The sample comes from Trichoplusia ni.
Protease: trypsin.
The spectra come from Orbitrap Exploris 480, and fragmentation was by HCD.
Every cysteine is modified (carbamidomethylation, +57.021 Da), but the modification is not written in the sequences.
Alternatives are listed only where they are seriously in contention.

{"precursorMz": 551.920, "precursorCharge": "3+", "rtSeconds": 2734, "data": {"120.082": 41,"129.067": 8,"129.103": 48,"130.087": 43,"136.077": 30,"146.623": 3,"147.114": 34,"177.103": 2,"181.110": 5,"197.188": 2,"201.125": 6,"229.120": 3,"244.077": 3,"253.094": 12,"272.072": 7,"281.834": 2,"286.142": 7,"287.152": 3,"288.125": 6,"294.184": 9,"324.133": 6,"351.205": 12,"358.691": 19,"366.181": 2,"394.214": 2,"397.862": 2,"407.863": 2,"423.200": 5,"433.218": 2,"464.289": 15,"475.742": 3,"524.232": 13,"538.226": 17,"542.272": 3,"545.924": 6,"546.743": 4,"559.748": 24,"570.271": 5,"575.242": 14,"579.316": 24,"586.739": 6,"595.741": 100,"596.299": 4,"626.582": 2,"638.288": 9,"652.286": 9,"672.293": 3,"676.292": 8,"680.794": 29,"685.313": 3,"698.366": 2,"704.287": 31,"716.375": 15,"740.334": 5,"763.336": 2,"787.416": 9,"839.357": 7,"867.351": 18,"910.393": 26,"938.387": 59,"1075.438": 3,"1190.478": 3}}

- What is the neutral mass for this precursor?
  Multiplying (m/z − 1.00728) by 3 gives a neutral mass of 1652.738 Da.

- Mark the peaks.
  147.114 is y1 +K; 294.184 is y2 +F; 351.205 is y3 +G; 464.289 is y4 +I; 579.316 is y5 +D; 716.375 is y6 +H; 358.691 is y6++; 787.416 is y7 +A; 394.214 is y7++; 475.742 is y8++ +Y; 272.072 is b2 +(-17.03)-QC; 575.242 is b4 +FR; 288.125 is b4++; 704.287 is b5 +E; 867.351 is b6 +Y; 938.387 is b7 +A; 1075.438 is b8 +H; 538.226 is b8++; 1190.478 is b9 +D; 595.741 is b9++; 652.286 is b10++ +I; 680.794 is b11++ +G; 129.103 is y1-H2O; 130.087 is y1-NH3; 698.366 is y6-H2O; 586.739 is b9-H2O++; 244.077 is a2; 676.292 is a5; 839.357 is a6; 910.393 is a7; 545.924 is precursor-H2O+++; 201.125 is internal DI-CO; 229.120 is internal DI; 253.094 is internal HD; 286.142 is internal DIG; 324.133 is internal AHD; 366.181 is internal HDI; 423.200 is internal HDIG; 120.082 is imm. F; 136.077 is imm. Y

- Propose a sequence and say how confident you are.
  (-17.03)-QCFREYAHDIGFK
Certainty: 0.99
Could also be: none in contention